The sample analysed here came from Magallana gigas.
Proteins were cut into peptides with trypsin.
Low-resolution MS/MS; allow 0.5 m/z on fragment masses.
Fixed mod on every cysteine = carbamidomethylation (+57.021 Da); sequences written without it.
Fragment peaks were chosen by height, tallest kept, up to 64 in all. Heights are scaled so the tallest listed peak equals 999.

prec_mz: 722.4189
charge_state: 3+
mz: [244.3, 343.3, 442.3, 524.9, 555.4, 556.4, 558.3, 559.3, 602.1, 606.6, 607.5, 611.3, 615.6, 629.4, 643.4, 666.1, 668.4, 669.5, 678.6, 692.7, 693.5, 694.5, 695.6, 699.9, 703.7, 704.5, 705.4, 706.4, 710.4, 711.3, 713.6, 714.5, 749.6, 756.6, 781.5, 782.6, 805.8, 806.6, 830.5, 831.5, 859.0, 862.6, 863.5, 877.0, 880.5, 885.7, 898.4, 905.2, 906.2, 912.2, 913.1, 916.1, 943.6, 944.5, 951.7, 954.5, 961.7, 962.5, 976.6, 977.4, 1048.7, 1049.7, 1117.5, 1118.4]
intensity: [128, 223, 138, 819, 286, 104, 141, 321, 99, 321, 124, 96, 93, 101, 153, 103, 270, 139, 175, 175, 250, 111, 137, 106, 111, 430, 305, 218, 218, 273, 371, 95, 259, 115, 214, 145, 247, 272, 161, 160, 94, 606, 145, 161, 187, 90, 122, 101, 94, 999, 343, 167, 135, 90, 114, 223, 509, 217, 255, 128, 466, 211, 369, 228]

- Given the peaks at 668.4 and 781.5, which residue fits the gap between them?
  Difference 113.1, in line with leucine or isoleucine (L/I) (residue mass 113.1).

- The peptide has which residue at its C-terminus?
  Lysine, symbol K.

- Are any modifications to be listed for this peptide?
  No, none to report.

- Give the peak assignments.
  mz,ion
343.3,y3 +VPK
442.3,y4 +V
555.4,y5 +L
668.4,y6 +L
781.5,y7 +L
880.5,y8 +V
951.7,y9 +A
1048.7,y10 +P
524.9,y10++
606.6,y11++ +Y
954.5,b8
1117.5,b9 +Y
559.3,b9++
643.4,b11++ +PA
692.7,b12++ +V
749.6,b13++ +L
912.2,b16++ +LLV
961.7,b17++ +V
862.6,b15++ or y8-H2O
556.4,y5 iso1
669.5,y6 iso1
1049.7,y10 iso1
1118.4,b9 iso1

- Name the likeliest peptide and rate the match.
  VIKEEEPEYPAVLLLVVPK (confidence 0.99)

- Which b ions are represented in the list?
  b8, b9, b11, b12, b13, b16 and b17.

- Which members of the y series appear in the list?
  y3, y4, y5, y6, y7, y8, y9, y10 and y11.